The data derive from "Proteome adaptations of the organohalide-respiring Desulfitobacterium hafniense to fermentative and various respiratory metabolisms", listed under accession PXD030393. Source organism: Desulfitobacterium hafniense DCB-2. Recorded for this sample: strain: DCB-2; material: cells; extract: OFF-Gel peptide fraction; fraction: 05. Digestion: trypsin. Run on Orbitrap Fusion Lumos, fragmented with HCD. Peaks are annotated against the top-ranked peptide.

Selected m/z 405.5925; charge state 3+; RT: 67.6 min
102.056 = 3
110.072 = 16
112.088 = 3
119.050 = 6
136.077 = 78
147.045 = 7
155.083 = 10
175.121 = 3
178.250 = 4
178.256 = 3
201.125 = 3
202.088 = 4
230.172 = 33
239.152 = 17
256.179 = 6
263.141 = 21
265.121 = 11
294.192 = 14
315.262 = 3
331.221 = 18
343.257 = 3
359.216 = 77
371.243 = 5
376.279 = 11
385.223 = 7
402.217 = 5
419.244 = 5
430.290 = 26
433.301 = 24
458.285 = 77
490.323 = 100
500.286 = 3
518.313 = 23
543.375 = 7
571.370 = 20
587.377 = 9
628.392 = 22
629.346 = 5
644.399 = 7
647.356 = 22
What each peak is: y1 +K[+229.1629] (376.28); y2 +G (433.30); y3 +G (490.32); y4 +P (587.38); y4 2+ (294.19); y5 +G (644.40); b1 +[+229.1629]-E (359.22); b2 +V (458.29); b3 +I (571.37); b4 +G (628.39); a1 (331.22); a2 (430.29); a3 (543.38); int. GP (155.08); imm E (102.06); tag ion (230.17)
Best candidate: [+229.1629]-EVIGPGGK[+229.1629] - 99%
PTMs: a TMT 6/10/11-plex tag on the N-terminus and a TMT 6/10/11-plex tag on K8 | Intensity explained: 63% | Backbone bonds with an ion: 7 of 7 | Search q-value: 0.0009 | Protein's organism: Desulfitobacterium hafniense | Precursor neutral mass: 1213.756 Da | Stretches of unproven order: none